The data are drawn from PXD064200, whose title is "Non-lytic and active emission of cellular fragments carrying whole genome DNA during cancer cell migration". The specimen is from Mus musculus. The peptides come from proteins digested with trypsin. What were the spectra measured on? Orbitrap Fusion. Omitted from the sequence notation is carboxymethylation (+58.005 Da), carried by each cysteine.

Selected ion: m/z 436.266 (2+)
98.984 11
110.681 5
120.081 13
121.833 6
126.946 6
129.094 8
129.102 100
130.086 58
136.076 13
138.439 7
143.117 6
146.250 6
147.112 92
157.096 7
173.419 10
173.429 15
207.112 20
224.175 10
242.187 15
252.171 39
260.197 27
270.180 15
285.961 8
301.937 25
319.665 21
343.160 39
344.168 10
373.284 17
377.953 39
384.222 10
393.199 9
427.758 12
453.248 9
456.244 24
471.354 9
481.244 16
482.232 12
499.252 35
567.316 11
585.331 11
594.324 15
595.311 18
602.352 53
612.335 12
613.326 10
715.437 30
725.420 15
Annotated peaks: 147.112 [y1]; 260.197 [y2]; 373.284 [y3]; 602.352 [y5]; 715.437 [y6]; 157.096 [b1]; 270.180 [b2]; 384.222 [b3]; 499.252 [b4]; 612.335 [b5]; 725.420 [b6]; 130.086 [y1-NH3]; 585.331 [y5-NH3]; 252.171 [b2-H2O]; 481.244 [b4-H2O]; 482.232 [b4-NH3]; 594.324 [b5-H2O]; 595.311 [b5-NH3]; 129.102 [a1]; 242.187 [a2]; 427.758 [p-NH3^2]; 343.160 [LND internal]; 456.244 [LNDL internal]
Call: (fo)-KLNDLIK, probability 90%
Chemical formula: C39H70N10O12
Observed mass: 870.517 Da
Residues whose order the peaks leave open: none